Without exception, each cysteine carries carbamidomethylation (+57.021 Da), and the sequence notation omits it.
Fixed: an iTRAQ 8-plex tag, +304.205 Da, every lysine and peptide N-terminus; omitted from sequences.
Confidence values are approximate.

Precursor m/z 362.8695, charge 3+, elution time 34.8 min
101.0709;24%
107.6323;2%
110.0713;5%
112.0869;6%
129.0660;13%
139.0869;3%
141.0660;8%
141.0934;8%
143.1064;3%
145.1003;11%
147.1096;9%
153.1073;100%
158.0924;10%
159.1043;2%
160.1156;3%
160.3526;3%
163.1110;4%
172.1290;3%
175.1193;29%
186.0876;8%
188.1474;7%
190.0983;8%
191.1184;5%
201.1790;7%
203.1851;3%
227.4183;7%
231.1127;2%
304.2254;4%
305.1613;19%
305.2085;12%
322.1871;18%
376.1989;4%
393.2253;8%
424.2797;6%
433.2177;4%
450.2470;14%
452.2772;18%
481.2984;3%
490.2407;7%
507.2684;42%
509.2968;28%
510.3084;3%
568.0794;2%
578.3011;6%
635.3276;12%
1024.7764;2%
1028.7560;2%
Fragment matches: 101.0709 -> GA-CO internal, 112.0869 -> R-NH3 immonium, 129.0660 -> GA internal, 158.0924 -> y1-NH3, 175.1193 -> y1, 186.0876 -> GAG internal, 305.1613 -> y2-NH3, 322.1871 -> y2, 376.1989 -> y3-NH3, 393.2253 -> y3, 433.2177 -> y4-NH3, 450.2470 -> y4, 452.2772 -> b1, 490.2407 -> y5-NH3, 507.2684 -> y5, 578.3011 -> y6, 635.3276 -> y7
ID: FGAGGAFR
Match confidence: almost certain
Other possibilities: nothing close
Chemical formula: C43[13C]7H75N14[15N]O12; Error: -5.3 ppm; Share of listed intensity explained: 47%; Bond coverage: 7 of 7; From protein: Keratin, type I cytoskeletal 19 (KRT19, A0A452FYB3); Location: 25-32; Species: Capra hircus

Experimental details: The sample is from Capra hircus. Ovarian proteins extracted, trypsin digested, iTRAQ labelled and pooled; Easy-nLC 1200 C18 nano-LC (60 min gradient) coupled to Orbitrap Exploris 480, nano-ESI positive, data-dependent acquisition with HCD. Experimental condition: strain: Anhui white goat; material: ovary; itraq mix: prepubertal and pubertal ovaries. Enzyme: trypsin.